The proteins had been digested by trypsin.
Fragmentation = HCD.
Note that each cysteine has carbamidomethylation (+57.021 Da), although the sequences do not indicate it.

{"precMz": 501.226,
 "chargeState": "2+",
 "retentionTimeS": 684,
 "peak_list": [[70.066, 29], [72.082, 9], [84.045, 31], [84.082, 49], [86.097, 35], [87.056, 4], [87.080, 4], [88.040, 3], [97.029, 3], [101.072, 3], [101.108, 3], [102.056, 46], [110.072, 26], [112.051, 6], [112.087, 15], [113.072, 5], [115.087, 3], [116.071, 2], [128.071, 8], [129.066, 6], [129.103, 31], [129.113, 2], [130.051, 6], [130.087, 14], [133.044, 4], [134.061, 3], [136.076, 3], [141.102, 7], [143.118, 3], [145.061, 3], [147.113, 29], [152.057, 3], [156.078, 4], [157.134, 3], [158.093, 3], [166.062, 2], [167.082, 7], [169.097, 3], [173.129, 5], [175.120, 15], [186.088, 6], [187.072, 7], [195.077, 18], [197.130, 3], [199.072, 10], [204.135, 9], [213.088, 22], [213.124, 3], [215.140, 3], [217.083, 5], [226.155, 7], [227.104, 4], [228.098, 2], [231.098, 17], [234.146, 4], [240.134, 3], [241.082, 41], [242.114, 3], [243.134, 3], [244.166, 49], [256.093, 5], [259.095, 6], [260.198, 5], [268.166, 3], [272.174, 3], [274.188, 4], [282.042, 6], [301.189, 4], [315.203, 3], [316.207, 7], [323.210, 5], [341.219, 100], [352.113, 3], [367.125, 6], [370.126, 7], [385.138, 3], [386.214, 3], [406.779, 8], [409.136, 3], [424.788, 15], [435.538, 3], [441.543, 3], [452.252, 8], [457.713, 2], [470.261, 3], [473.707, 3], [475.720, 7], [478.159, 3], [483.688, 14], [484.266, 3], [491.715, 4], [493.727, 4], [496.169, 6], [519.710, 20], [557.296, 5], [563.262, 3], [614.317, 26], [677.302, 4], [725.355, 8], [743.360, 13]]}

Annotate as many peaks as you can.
[(70.066, "immonium P"), (84.045, "immonium E-H2O"), (84.082, "immonium K-NH3"), (101.108, "immonium K"), (102.056, "a1"), (129.103, "y1-H2O"), (130.087, "y1-NH3"), (145.061, "internal GS"), (147.113, "y1"), (187.072, "internal EG"), (199.072, "internal SE-H2O"), (217.083, "internal SE"), (226.155, "y2-H2O"), (227.104, "internal EP"), (231.098, "a2"), (241.082, "b2-H2O"), (244.166, "y2"), (259.095, "b2"), (323.210, "y3-H2O"), (341.219, "y3"), (370.126, "b3-H2O"), (452.252, "y4-H2O"), (470.261, "y4"), (557.296, "y5"), (614.317, "y6"), (725.355, "y7-H2O"), (743.360, "y7")]

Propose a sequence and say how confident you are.
EEEGSEPPK
ID confidence: firm, 99%
Also possible: -